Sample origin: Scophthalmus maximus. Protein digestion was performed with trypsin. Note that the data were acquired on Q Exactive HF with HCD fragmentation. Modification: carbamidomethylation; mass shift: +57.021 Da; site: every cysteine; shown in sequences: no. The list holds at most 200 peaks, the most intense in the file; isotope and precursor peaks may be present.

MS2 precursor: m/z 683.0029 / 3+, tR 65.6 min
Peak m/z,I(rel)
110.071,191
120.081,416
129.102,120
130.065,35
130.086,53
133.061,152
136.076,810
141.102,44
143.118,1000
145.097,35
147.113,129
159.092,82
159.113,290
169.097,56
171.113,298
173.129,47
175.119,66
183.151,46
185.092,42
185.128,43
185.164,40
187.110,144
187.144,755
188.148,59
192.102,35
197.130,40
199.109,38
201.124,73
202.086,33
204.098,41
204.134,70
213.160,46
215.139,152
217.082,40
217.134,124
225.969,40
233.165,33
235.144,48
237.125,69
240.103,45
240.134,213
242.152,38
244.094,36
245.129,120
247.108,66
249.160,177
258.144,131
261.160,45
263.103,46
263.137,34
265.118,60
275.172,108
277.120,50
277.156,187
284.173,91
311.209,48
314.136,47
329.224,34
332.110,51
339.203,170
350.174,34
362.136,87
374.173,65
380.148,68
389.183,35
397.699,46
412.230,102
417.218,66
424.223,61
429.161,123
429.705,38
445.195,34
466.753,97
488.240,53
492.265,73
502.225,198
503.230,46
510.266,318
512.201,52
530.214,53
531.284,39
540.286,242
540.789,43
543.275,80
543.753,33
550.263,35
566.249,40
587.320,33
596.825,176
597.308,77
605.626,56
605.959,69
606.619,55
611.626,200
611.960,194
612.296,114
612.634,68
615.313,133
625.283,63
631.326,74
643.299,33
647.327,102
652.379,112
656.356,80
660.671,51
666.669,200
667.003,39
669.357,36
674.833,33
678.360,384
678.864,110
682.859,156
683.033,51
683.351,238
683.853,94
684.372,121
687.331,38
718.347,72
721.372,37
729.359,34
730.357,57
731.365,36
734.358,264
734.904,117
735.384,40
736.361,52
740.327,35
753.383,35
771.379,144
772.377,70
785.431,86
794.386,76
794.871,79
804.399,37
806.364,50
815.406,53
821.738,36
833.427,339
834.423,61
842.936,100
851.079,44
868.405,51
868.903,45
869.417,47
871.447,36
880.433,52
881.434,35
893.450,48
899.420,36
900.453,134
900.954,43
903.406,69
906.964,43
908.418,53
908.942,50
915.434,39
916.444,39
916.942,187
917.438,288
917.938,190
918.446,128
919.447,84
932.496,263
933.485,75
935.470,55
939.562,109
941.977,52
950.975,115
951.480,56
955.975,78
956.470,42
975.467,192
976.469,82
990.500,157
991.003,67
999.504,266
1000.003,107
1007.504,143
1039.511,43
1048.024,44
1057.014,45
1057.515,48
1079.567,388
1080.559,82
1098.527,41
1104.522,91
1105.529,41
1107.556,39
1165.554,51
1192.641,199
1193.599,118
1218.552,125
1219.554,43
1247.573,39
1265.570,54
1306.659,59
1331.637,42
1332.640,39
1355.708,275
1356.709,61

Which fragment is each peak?
147.113 y(1) +K, 204.134 y(2) +G, 275.172 y(3) +A, 412.230 y(4) +H, 543.275 y(5) +M, 656.356 y(6) +L, 771.379 y(7) +D, 975.467 y(9) +GF, 488.240 y(9)²⁺, 1104.522 y(10) +E, 1218.552 y(11) +N, 1331.637 y(12) +I, 730.357 y(13)²⁺ +Q, 794.871 y(14)²⁺ +E, 868.405 y(15)²⁺ +F, 916.942 y(16)²⁺ +P, 611.626 y(16)³⁺, 215.139 b(2) +TL, 129.102 y(1)-H2O, 130.086 y(1)-NH3, 187.110 y(2)-NH3, 258.144 y(3)-NH3, 753.383 y(7)-H2O, 900.453 y(8)-H2O, 543.753 y(10)-H2O²⁺, 908.418 y(16)-NH3²⁺, 197.130 b(2)-H2O, 187.144 a(2), 374.173 internal PFE, 615.313 internal PFEQI, 729.359 internal PFEQIN, 110.071 immonium H, 120.081 immonium F, 188.148 a(2) isotope, 611.960 y(16)³⁺ isotope, 612.296 y(16)³⁺ 2nd isotope, 612.634 y(16)³⁺ 3rd isotope, 772.377 y(7) isotope, 868.903 y(15)²⁺ isotope, 917.438 y(16)²⁺ isotope, 917.938 y(16)²⁺ 2nd isotope, 918.446 y(16)²⁺ 3rd isotope, 976.469 y(9) isotope, 1105.529 y(10) isotope, 1219.554 y(11) isotope, 1332.640 y(12) isotope

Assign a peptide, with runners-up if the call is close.
TLPFEQINEGFDLMHAGK, probability 99%